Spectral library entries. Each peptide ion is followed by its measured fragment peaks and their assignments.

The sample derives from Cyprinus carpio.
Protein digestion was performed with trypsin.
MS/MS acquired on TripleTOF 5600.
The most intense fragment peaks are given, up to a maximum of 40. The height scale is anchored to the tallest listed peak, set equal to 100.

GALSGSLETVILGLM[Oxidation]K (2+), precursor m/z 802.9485
-----
464.257 100.0% y4
577.345 81.4% y5
1019.582 81.3% y9
129.103 72.6% y1-18
890.542 72.1% y8
690.415 54.4% y6
1132.672 45.1% y10
1299.745 45.1%
437.214 41.4%
330.166 36.3% SLE internal
400.250 36.3%
455.226 36.3% b6-18
1363.743 35.8% y13
365.209 33.1%
1276.758 28.0%
187.108 27.4%
187.143 27.4%
255.107 27.4%
786.437 27.4%
1034.528 27.4%
1212.721 27.4% y12-64
120.083 26.5%
201.126 26.5%
311.154 26.5%
329.174 26.5%
428.218 26.5%
456.205 26.5%
485.207 26.5%
816.418 26.5% b9
959.370 21.5%
380.218 18.6%
533.282 18.6%
568.306 18.6% b7-18
826.522 18.6%
930.490 18.6%
1154.611 18.6%
276.142 18.2%
656.352 18.2%
661.248 17.6%
668.323 17.6%
-----
Estimated probability: 99%

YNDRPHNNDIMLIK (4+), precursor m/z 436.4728
-----
513.318 100.0%
1126.467 63.9% b9
626.396 57.5%
219.119 39.3%
136.075 36.8% imm(Y)
504.325 27.3% y4
260.196 24.4% y2
735.456 24.4%
1109.458 21.9% b9-17
217.137 21.9%
849.358 20.4%
247.116 18.9%
783.360 17.7% b6
147.112 17.6% y1
245.135 17.6%
404.757 16.3%
506.233 15.5% b8^2
129.102 15.0% y1-18
360.191 14.8%
373.278 13.5% y3
963.407 13.5%
130.085 13.5% y1-17
482.210 13.4%
199.179 12.2%
658.394 10.8%
226.117 10.6%
598.271 9.4%
592.292 9.2%
734.318 8.7%
473.689 8.5%
268.203 8.1%
505.314 8.1%
104.053 7.9% imm(M)
127.088 7.9%
549.245 7.9% b4
456.293 6.8%
137.081 6.8%
251.137 6.8%
296.199 6.8%
393.147 6.8% b3
-----
Estimated probability: 99%

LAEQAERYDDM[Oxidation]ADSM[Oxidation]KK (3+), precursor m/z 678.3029
-----
892.888 100.0%
796.352 98.2% y13^2
157.134 89.0% a2
2032.904 85.3% precursor
1848.778 71.7% y15
960.405 66.1% y16^2
860.375 64.8% y14^2
764.350 56.5%
509.277 52.1% y4
185.129 45.0% b2
860.890 39.9%
129.102 38.2% y1-18
760.818 37.7% y12^2
778.371 36.5%
1008.416 36.5%
1463.671 36.5%
1683.731 36.1%
893.400 34.3% y8-64
624.297 33.4% y5
445.278 33.3% y4-64
928.413 33.2% y16-64^2
240.104 29.9%
656.959 29.9%
696.309 29.9% y11^2
878.359 29.9%
695.344 27.6% y6
750.302 27.2%
828.360 26.6%
275.208 26.6% y2
728.819 26.6%
1076.513 26.6% b9
1638.682 24.9%
851.855 23.4% y14-17^2
1078.476 23.3%
896.396 23.3%
957.403 23.3% y8
1019.392 23.3%
875.392 20.1%
596.268 19.9% b10^2
1007.397 19.9%
-----
Estimated probability: 99%